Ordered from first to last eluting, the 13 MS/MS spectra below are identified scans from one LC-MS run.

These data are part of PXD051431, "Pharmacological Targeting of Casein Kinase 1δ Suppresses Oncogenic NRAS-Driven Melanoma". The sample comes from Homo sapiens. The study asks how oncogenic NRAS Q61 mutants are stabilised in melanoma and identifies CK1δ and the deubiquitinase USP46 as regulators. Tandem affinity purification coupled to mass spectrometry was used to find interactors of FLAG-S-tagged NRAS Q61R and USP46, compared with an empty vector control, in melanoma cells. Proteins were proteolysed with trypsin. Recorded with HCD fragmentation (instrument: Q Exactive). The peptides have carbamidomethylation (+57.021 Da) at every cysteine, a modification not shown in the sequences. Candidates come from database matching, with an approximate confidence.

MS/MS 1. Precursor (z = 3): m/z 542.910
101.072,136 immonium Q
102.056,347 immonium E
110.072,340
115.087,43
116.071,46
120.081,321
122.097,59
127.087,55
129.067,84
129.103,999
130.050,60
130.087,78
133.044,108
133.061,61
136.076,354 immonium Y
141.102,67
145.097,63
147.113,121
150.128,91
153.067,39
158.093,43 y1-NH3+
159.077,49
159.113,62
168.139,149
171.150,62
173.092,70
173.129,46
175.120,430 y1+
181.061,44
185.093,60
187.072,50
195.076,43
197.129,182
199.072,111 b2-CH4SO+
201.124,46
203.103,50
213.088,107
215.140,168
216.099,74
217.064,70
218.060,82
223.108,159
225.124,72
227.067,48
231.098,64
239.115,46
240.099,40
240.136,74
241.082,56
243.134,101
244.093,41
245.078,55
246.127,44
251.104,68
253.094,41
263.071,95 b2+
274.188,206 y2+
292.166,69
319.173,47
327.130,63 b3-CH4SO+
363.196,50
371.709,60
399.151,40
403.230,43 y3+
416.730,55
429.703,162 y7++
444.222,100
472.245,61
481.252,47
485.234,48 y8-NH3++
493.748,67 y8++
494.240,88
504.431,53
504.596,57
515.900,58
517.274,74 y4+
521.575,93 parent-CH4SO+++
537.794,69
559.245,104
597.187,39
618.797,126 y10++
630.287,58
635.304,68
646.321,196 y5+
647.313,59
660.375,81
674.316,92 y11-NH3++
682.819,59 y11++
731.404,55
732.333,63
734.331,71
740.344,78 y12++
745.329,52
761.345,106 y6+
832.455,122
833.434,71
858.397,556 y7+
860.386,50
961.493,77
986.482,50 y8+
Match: M(ox)DQSYKPDENEVR
P(correct): 99%
PTMs: oxidation on M1
Theoretical neutral mass: 1625.6992 Da
Intensity explained: 34%
Backbone bonds with an ion: 11 of 12
From protein: Bifunctional purine biosynthesis protein ATIC (ATIC, P31939)

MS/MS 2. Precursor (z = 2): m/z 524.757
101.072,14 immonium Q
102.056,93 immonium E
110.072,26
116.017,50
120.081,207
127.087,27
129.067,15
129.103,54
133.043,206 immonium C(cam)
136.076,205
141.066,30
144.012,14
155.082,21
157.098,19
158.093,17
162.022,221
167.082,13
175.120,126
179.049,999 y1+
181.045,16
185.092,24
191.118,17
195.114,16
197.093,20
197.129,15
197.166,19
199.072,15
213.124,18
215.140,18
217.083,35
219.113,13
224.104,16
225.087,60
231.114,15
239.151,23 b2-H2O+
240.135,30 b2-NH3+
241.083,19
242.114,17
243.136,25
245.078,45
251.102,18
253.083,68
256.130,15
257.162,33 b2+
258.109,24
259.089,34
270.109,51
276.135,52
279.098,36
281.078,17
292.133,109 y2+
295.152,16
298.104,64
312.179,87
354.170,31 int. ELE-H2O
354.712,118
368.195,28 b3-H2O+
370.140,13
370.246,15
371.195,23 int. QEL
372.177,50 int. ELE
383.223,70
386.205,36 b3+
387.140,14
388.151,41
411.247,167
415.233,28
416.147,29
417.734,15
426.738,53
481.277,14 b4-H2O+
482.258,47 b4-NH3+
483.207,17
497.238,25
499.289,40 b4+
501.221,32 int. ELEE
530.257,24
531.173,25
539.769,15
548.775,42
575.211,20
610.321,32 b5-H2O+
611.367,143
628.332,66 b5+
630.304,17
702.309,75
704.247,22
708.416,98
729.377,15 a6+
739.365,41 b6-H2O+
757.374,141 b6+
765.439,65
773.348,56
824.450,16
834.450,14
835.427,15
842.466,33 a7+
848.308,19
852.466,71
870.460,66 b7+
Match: KQELEEIC
P(correct): 99%
PTMs: only the fixed ones
Theoretical neutral mass: 1047.4907 Da
Intensity explained: 40%
Backbone bonds with an ion: 6 of 7
From protein: Myosin-9 (MYH9, P35579)

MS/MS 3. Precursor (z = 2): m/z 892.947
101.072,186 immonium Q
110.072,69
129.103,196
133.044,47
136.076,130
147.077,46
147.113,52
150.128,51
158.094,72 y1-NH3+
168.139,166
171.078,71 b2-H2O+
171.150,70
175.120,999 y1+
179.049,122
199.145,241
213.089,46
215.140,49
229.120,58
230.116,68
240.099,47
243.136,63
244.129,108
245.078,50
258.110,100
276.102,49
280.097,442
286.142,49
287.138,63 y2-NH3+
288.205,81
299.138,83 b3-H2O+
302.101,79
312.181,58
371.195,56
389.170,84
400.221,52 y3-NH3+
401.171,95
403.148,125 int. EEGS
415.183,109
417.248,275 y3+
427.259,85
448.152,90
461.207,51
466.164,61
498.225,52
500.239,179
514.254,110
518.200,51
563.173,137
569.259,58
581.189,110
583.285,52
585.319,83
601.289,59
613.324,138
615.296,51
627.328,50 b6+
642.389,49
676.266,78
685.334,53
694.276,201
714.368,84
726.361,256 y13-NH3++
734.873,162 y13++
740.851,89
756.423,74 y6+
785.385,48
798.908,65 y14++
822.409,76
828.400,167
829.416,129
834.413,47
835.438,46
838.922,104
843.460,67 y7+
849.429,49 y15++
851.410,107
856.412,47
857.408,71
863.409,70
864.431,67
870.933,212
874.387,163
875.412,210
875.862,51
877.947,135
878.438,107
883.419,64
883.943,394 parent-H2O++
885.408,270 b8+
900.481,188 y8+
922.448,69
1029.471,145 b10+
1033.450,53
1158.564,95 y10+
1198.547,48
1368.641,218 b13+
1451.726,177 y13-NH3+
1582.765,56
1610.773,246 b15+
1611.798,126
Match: STQPGREEGSPLELER
P(correct): 99%
PTMs: none
Theoretical neutral mass: 1783.8701 Da
Intensity explained: 38%
Backbone bonds with an ion: 9 of 15
From protein: Amino acid transporter heavy chain SLC3A2 (SLC3A2, P08195)

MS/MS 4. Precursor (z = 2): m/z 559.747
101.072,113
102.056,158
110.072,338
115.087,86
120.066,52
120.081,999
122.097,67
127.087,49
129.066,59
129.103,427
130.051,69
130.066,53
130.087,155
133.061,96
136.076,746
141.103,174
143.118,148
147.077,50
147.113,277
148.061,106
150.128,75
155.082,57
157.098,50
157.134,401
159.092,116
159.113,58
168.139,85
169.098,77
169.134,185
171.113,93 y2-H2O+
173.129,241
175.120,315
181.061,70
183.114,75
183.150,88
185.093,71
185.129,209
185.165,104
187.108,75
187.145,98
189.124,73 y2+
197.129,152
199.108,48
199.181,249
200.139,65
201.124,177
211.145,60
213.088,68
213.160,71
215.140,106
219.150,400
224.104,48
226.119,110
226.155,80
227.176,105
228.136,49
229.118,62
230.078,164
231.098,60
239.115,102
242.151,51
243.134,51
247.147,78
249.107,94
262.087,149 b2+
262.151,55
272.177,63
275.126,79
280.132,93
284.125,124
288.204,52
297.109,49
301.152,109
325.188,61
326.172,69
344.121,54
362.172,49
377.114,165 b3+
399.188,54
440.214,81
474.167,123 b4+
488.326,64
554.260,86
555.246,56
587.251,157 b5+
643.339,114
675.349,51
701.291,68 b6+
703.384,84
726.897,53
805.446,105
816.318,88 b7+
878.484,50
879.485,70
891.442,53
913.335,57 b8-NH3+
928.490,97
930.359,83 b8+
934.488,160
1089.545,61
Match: NM(ox)DPLNDNVA
P(correct): 85%
PTMs: oxidation on M2
Theoretical neutral mass: 1117.4710 Da
Intensity explained: 9%
Backbone bonds with an ion: 7 of 9

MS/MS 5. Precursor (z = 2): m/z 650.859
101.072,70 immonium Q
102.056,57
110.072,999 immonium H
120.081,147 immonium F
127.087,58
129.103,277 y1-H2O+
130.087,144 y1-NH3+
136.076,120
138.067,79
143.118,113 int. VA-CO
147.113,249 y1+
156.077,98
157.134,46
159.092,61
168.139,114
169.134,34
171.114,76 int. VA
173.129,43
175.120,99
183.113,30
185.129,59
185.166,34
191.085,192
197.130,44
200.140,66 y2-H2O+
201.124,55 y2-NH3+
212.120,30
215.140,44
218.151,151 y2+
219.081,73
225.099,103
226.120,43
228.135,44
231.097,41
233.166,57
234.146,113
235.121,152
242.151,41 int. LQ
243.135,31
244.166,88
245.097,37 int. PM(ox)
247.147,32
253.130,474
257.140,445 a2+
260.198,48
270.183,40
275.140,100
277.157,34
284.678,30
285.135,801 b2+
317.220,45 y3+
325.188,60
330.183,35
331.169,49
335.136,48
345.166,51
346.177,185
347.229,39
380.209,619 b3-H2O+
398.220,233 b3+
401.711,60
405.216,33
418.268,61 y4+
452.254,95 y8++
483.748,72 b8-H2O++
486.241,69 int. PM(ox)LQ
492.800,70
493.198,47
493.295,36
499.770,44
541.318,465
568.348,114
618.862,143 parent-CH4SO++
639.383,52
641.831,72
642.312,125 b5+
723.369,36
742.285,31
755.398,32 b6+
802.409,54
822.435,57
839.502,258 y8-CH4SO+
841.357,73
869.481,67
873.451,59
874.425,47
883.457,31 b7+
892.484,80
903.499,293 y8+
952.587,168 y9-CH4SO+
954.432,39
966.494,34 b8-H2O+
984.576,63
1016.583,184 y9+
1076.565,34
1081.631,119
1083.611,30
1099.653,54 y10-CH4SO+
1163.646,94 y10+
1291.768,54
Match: HFLPM(ox)LQTVAK
P(correct): 99%
PTMs: oxidation on M5
Theoretical neutral mass: 1299.7009 Da
Intensity explained: 55%
Backbone bonds with an ion: 9 of 10
From protein: Myosin light polypeptide 6 (MYL6, P60660)

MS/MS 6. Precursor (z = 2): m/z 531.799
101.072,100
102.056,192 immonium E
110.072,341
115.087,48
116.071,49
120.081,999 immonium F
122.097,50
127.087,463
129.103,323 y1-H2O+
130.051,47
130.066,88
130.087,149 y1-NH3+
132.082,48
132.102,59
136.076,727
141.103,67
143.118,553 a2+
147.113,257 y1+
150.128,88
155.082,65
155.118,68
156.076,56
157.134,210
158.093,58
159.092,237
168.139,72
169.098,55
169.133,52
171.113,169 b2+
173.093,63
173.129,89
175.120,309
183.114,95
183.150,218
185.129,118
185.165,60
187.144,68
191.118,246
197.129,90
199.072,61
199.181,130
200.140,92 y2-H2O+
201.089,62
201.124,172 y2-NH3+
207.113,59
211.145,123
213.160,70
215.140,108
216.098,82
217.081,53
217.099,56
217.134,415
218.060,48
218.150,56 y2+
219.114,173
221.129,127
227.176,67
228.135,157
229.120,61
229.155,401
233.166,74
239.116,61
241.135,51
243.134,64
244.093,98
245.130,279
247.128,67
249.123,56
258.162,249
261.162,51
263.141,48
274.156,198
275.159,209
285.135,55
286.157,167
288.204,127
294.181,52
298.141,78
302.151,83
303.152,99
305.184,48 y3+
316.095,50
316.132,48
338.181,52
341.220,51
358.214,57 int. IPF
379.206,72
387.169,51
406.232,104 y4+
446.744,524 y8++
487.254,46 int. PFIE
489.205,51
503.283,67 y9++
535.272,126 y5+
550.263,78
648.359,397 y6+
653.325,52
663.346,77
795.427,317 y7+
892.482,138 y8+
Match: GIPFIETSAK
P(correct): 90%
Could also be: GIPFLETSAK, probability 10%
PTMs: none
Theoretical neutral mass: 1061.5757 Da
Intensity explained: 34%
Backbone bonds with an ion: 9 of 9

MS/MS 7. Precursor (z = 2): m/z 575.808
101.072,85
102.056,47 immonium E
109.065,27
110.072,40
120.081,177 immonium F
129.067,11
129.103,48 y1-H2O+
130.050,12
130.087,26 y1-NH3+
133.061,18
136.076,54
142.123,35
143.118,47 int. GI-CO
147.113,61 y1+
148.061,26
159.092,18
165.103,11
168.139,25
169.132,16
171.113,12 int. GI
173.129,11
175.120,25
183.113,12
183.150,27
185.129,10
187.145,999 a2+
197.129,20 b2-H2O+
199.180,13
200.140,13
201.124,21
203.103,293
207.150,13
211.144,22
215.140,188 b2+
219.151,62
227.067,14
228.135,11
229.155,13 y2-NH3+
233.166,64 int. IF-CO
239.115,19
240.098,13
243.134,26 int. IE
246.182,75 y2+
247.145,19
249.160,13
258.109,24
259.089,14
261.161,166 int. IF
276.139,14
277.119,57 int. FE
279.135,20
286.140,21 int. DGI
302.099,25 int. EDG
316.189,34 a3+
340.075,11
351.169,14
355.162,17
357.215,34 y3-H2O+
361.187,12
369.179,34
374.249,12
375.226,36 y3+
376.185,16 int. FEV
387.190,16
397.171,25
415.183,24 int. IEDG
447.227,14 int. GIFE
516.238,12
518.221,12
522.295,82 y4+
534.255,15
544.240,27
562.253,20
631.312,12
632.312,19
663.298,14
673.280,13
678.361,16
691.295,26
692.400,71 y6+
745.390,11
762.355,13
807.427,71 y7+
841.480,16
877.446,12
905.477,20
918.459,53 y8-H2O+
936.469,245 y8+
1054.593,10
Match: TIEDGIFEVK
P(correct): 99%
PTMs: none
Theoretical neutral mass: 1149.5918 Da
Intensity explained: 65%
Backbone bonds with an ion: 7 of 9

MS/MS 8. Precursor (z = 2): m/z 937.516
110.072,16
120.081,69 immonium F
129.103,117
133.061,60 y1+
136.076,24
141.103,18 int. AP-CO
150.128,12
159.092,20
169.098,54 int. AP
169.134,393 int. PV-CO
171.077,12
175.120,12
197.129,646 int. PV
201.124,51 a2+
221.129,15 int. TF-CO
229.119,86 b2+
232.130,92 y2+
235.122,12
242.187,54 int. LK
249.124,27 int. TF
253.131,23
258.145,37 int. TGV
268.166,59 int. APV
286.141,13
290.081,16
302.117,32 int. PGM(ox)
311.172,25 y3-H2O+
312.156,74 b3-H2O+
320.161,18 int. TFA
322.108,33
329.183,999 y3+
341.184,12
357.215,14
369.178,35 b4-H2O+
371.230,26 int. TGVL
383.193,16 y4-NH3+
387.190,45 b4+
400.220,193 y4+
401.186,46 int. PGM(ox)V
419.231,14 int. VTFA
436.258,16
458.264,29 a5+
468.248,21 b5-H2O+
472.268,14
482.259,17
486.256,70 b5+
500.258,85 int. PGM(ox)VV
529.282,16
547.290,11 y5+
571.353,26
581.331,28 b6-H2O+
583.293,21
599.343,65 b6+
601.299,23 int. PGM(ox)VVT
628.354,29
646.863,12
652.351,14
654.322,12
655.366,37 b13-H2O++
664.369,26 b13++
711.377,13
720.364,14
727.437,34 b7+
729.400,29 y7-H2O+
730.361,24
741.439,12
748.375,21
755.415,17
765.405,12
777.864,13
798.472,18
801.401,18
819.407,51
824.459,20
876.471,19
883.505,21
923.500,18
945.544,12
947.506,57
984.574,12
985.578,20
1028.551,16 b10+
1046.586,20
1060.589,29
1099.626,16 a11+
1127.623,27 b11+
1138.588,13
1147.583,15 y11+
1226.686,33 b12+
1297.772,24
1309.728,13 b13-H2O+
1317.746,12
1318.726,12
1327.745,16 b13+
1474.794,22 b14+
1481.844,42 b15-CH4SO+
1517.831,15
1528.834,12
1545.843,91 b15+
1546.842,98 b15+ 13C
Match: VETGVLKPGM(ox)VVTFAPVN
P(correct): 98%
PTMs: oxidation on M10
Theoretical neutral mass: 1873.0019 Da
Intensity explained: 79%
Backbone bonds with an ion: 13 of 17

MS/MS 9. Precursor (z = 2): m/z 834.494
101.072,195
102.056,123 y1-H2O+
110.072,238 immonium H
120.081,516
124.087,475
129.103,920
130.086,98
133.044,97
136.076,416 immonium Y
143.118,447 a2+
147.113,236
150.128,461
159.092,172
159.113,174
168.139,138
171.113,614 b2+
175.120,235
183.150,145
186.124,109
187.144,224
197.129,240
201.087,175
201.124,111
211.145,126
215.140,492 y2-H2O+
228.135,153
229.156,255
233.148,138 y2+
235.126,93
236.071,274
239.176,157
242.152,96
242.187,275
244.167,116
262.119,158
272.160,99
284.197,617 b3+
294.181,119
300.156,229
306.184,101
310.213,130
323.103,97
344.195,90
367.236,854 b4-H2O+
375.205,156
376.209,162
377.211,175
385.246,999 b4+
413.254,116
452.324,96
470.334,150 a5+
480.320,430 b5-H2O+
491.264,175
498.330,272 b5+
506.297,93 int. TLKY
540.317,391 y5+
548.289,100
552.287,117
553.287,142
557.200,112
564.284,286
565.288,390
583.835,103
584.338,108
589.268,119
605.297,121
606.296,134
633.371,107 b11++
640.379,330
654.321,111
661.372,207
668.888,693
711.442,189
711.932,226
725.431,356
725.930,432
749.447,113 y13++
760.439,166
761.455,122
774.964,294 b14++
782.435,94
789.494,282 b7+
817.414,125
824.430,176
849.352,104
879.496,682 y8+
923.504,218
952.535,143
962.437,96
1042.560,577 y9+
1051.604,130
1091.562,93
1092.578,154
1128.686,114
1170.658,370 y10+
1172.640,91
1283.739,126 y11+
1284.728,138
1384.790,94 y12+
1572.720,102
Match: GILTLKYPIEHGIIT
P(correct): 99%
PTMs: none
Theoretical neutral mass: 1666.9658 Da
Intensity explained: 38%
Backbone bonds with an ion: 10 of 14

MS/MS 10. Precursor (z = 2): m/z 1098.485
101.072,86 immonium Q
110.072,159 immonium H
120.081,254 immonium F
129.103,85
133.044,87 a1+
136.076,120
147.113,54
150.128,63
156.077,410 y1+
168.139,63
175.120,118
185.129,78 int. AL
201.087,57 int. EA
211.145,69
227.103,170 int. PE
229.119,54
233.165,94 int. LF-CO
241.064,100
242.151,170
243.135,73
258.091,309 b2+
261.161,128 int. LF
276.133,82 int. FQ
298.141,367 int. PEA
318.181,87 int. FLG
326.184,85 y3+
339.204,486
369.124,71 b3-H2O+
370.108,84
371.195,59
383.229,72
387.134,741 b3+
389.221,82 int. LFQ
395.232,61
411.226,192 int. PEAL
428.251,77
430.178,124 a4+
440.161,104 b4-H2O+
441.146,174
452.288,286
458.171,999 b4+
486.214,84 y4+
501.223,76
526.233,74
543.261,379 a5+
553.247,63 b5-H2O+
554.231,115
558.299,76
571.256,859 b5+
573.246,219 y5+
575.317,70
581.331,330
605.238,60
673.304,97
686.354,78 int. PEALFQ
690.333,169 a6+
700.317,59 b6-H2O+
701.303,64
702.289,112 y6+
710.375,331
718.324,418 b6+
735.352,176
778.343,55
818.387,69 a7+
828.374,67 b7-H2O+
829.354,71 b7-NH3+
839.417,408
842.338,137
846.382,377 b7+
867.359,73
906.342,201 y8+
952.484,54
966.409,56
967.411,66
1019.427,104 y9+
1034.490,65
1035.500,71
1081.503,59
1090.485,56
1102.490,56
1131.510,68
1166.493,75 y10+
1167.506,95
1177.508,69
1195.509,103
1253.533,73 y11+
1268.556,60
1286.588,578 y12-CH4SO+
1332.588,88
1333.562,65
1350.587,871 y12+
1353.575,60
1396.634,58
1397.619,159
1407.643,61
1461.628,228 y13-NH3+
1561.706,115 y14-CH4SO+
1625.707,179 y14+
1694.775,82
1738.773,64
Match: CPEALFQPSFLGM(ox)ESCGIH
P(correct): 99%
PTMs: oxidation on M13
Theoretical neutral mass: 2194.9486 Da
Intensity explained: 63%
Backbone bonds with an ion: 15 of 18

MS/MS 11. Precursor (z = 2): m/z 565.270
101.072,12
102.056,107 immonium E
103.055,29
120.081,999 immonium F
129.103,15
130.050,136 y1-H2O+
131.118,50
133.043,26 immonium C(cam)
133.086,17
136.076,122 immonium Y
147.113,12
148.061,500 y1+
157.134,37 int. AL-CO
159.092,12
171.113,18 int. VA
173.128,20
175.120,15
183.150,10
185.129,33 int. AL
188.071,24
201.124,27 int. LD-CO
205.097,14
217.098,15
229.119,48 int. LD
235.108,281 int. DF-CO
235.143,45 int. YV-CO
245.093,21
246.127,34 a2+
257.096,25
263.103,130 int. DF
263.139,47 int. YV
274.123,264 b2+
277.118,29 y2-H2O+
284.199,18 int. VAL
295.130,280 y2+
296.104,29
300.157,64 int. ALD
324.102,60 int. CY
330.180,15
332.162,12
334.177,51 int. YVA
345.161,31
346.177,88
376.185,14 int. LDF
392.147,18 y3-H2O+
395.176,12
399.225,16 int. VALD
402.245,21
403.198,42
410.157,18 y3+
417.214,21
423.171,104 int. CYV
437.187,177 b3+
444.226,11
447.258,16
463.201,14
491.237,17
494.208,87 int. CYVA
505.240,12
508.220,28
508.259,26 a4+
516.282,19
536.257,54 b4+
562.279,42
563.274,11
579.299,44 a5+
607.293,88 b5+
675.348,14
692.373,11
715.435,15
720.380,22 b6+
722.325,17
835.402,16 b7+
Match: LCYVALDFE
P(correct): 99%
PTMs: only the fixed ones
Theoretical neutral mass: 1128.5161 Da
Intensity explained: 84%
Backbone bonds with an ion: 7 of 8

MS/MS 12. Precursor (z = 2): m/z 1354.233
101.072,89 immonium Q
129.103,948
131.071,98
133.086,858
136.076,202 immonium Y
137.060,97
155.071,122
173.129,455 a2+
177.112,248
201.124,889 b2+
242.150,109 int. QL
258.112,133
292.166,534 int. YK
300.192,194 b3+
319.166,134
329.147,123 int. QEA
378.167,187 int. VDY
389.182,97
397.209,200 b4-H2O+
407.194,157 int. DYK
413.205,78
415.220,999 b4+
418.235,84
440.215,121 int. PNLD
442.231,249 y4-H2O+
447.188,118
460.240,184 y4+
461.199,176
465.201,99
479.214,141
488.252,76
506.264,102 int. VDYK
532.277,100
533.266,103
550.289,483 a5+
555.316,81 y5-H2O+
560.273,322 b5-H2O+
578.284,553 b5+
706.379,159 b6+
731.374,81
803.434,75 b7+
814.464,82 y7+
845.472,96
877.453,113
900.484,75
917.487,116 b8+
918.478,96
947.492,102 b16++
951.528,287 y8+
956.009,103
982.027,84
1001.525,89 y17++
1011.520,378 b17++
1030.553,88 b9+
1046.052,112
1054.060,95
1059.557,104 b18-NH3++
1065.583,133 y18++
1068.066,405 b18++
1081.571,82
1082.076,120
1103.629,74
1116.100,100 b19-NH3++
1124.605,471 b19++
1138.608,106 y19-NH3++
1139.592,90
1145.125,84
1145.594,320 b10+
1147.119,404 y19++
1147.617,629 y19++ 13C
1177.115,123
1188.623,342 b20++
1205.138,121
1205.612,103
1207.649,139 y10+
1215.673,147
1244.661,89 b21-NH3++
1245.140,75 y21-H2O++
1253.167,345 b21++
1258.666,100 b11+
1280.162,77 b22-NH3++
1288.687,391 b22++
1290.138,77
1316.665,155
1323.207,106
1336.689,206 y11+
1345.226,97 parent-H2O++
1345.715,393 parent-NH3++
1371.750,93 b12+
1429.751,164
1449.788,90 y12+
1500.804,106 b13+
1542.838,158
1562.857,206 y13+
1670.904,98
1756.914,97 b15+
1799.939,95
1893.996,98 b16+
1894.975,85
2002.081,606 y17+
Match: SIVDYKPNLDLLEQQHQLIQEAL
P(correct): 99%
PTMs: none
Theoretical neutral mass: 2706.4228 Da
Intensity explained: 68%
Backbone bonds with an ion: 20 of 22
From protein: Alpha-actinin-4 (ACTN4, O43707)

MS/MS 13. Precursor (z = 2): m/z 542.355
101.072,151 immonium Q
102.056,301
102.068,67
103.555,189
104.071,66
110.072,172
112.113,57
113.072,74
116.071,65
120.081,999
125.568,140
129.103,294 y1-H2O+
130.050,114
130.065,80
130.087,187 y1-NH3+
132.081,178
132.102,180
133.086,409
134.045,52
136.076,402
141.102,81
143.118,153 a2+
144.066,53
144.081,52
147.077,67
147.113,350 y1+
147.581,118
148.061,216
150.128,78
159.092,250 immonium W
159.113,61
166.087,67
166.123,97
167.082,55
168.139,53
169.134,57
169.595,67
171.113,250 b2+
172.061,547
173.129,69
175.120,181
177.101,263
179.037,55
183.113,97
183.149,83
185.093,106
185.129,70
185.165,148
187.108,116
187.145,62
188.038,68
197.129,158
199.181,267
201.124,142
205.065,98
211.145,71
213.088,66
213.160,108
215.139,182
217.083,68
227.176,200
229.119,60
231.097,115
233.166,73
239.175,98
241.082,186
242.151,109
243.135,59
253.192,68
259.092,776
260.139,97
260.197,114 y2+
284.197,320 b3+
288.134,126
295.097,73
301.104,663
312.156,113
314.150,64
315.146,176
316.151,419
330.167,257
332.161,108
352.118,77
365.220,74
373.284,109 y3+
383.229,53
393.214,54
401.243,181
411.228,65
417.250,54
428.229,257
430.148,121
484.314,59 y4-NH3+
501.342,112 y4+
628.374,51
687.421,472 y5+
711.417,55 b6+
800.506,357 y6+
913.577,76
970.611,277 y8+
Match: LGLLWQIIK
P(correct): 99%
PTMs: none
Theoretical neutral mass: 1082.6852 Da
Intensity explained: 22%
Backbone bonds with an ion: 8 of 8